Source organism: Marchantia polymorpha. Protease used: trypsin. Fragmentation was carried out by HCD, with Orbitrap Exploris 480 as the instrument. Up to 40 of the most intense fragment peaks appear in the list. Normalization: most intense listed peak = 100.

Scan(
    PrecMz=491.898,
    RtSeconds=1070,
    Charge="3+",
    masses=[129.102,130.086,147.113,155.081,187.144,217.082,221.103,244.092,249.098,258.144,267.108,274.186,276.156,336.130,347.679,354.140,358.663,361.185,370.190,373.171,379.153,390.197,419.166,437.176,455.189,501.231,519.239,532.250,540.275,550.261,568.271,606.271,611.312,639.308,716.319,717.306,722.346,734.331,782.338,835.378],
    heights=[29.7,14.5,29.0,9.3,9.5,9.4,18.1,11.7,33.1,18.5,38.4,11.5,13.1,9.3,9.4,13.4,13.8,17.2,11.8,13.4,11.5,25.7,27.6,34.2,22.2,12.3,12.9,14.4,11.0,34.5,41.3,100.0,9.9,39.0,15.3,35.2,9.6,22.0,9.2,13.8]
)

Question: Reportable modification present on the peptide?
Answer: No, nothing to report.

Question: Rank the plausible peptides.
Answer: {"EHSTLATQSENEK": "99%"}

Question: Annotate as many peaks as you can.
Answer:
- 147.113: y1
- 276.156: y2
- 390.197: y3
- 519.239: y4
- 606.271: y5
- 734.331: y6
- 835.378: y7
- 267.108: b2
- 354.140: b3
- 455.189: b4
- 568.271: b5
- 639.308: b6
- 129.102: y1-H2O
- 130.086: y1-NH3
- 258.144: y2-H2O
- 373.171: y3-NH3
- 501.231: y4-H2O
- 716.319: y6-H2O
- 717.306: y6-NH3
- 358.663: y6-H2O 2+
- 249.098: b2-H2O
- 336.130: b3-H2O
- 437.176: b4-H2O
- 550.261: b5-H2O
- 722.346: b7-H2O
- 540.275: a5
- 611.312: a6
- 217.082: int(SE)
- 244.092: int(EN)

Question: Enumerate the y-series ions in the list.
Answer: y1, y2, y3, y4, y5, y6 and y7.

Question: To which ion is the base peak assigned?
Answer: The annotation at m/z 606.271 is y5, which stands for the last 5 residues (SENEK), charge 1+.

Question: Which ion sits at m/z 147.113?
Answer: The m/z 147.113 peak is y1, meaning the last residue (K), charge 1+.

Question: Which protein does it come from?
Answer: ZZ-type domain-containing protein (AXG93_4368s2420, A0A176VZR7), residues 557 to 569 (not unique: other genes encoding it, 1).